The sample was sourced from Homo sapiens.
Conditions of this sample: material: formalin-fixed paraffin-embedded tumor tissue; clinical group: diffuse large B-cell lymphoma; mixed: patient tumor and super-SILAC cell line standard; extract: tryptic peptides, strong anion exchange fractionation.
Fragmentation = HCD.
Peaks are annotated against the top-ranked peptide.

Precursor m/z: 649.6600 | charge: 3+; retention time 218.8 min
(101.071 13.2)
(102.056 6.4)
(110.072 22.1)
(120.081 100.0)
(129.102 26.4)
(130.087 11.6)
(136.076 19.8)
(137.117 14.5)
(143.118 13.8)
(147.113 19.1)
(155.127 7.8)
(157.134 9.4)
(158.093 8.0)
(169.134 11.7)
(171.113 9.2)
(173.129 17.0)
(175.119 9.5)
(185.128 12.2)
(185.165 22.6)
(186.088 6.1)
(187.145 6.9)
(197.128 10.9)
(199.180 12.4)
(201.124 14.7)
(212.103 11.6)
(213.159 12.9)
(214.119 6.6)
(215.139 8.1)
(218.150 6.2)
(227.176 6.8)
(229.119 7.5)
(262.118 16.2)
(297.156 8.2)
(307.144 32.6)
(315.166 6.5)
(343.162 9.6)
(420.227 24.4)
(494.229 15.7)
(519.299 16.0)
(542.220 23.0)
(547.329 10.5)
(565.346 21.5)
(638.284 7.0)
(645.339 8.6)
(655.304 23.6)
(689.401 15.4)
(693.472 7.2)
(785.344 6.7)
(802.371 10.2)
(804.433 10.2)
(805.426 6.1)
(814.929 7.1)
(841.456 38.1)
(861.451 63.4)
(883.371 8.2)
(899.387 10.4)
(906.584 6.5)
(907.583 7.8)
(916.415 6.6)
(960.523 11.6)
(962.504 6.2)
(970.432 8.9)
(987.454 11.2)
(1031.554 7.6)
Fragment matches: y1 +K 147.113, y2 +C(+57.02) 307.144, y3 +L 420.227, y4 +V 519.299, y6 +GI 689.401, y7 +D 804.433, y8 +G 861.451, y9 +V 960.523, y10 +A 1031.554, b2 +PN 212.103, b5 +TND 542.220, b6 +L 655.304, b7 +F 802.371, b8 +N 916.415, b9 +A 987.454, y1-H2O 129.102, y1-NH3 130.087, b6-NH3 638.284, b7-NH3 785.344, b8-NH3 899.387, b9-NH3 970.432, int(AV-CO) 143.118, int(NA-CO) 158.093, int(AV) 171.113, int(IV-CO) 185.165, int(NA) 186.088, int(DL-CO) 201.124, int(IV) 213.159, int(DL) 229.119, int(FN) 262.118, int(NDL) 343.162, imm. F 120.081
Suggested sequence: PNTNDLFNAVGDGIVLC(+57.02)K (99%)
Formula: C84H135N23O28S | Calculated mass: 1945.9568 Da | Error: +0.7 ppm | Intensity explained: 62% | Bond coverage: 13 of 17 | Protein match: Plastin-2 (LCP1, P13796) | Protein positions: 148-165 | Organism: Homo sapiens | Measured neutral mass: 1945.958 Da